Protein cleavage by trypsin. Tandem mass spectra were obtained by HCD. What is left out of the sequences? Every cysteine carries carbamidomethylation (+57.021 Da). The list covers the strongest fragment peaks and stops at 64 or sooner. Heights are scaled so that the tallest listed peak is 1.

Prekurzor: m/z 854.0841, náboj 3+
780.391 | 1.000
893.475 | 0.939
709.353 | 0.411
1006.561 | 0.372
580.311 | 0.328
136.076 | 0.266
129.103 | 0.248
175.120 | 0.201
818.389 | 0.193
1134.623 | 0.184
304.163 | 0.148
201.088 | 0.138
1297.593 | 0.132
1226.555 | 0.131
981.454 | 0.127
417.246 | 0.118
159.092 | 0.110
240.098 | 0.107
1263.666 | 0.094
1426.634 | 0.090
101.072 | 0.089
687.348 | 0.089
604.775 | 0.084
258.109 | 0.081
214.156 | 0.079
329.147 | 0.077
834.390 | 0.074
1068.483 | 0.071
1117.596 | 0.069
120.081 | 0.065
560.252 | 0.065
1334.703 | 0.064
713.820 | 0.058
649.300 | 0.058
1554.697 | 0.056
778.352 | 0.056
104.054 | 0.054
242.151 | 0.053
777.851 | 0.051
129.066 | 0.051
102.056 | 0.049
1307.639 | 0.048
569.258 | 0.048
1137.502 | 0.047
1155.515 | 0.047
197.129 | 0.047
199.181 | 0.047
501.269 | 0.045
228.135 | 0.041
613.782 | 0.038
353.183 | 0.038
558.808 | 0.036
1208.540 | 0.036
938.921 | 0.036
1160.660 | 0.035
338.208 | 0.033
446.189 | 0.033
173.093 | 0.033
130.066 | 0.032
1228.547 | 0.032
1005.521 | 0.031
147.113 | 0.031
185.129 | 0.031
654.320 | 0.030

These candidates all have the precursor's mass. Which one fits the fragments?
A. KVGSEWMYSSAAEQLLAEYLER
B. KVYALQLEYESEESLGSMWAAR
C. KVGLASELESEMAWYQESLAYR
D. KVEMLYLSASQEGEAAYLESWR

A. Matched b and y ion counts: 26 for A, 2 for B, 1 for C and 1 for D.

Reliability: very strong, 99%
Matched peaks: [(780.391, "y6"), (893.475, "y7"), (709.353, "y5"), (1006.561, "y8"), (580.311, "y4"), (136.076, "Y immonium"), (175.120, "y1"), (818.389, "b7"), (1134.623, "y9"), (304.163, "y2"), (201.088, "int. AE"), (1297.593, "b12"), (1226.555, "b11"), (981.454, "b8"), (417.246, "y3"), (159.092, "W immonium"), (240.098, "int. EQ-H2O"), (1263.666, "y10"), (1426.634, "b13"), (101.072, "Q immonium"), (687.348, "b6"), (604.775, "b11-H2O++"), (258.109, "int. EQ"), (214.156, "int. QL-CO"), (329.147, "int. AEQ"), (834.390, "b15++"), (1068.483, "b9"), (1117.596, "y9-NH3"), (1334.703, "y11"), (713.820, "b13++"), (649.300, "b12++"), (1554.697, "b14"), (778.352, "b14++ 13C"), (104.054, "M immonium"), (242.151, "int. QL"), (777.851, "b14++"), (102.056, "E immonium"), (569.258, "b10-H2O++"), (1137.502, "b10-H2O"), (1155.515, "b10"), (501.269, "b5"), (613.782, "b11++"), (558.808, "y9-H2O++"), (1208.540, "b11-H2O"), (173.093, "int. AE-CO"), (185.129, "int. LA")]